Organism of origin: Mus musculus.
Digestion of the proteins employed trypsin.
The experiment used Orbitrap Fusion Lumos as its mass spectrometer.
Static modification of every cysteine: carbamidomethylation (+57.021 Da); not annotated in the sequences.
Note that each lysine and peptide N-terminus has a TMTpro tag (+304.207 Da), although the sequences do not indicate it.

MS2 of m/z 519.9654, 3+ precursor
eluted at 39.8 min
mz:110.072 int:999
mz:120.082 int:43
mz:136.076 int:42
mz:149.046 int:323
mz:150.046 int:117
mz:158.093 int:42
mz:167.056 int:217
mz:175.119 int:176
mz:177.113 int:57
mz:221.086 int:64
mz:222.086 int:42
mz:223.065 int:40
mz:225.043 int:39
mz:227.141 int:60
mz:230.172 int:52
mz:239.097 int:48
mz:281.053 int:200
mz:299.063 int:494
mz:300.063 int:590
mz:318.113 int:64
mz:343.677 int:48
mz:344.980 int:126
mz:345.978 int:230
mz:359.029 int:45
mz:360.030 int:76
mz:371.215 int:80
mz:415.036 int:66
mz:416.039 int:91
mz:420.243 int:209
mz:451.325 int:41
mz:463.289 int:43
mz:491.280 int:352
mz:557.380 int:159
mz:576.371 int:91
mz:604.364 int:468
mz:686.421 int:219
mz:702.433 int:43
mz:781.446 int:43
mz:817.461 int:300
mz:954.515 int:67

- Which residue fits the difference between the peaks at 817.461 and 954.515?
  Between the peaks lies a gap of 137.054, matching histidine (H), for which the residue mass is 137.059.

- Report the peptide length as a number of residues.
  11 residues in total.

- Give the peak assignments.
  110.07 H immonium
158.09 y1-NH3
175.12 y1
318.11 internal MEG
371.22 b4 2+
420.24 b1
463.29 a2
491.28 b2
557.38 y5
576.37 a3
604.36 b3
686.42 y6
817.46 y7
954.52 y8

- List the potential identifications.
    DALHMEGLIVR - high, 99%